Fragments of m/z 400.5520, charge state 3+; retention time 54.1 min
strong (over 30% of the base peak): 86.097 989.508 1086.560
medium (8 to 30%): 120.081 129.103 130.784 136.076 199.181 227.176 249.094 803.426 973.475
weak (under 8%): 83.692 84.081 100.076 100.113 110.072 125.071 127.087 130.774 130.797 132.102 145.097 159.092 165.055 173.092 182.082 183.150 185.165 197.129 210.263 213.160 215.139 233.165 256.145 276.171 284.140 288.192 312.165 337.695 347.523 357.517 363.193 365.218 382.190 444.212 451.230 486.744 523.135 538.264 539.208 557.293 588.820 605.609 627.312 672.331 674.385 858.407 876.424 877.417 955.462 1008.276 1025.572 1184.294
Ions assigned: 132.102 is y(1) | 674.385 is y(5) | 337.695 is y(5)++ | 803.426 is y(6) | 989.508 is y(7) | 1086.560 is y(8) | 486.744 is y(7)-NH3++ | 183.150 is a(2) | 256.145 is internal-PW-CO | 284.140 is internal-PW | 84.081 is imm K-NH3 | 86.097 is imm L/I | 159.092 is imm W
Best match: LPWEEREKI 98%
Modified residues: none
Molecular formula: C55H86N14O16
Calculated mass: 1198.6346 Da
Precursor error: -0.4 ppm
Share of listed intensity explained: 48%
Bonds covered: 5 of 8
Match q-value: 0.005
From protein: Histone-lysine N-methyltransferase 2A (KMT2A, Q03164)
Protein positions: 1096-1104
Observed mass: 1198.634 Da
Order not fixed by the main ion series: E5-K8

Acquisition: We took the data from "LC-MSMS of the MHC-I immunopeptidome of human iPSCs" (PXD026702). Sample species: Homo sapiens. The workflow contained no protease digestion step. The instrument used was Q Exactive HF.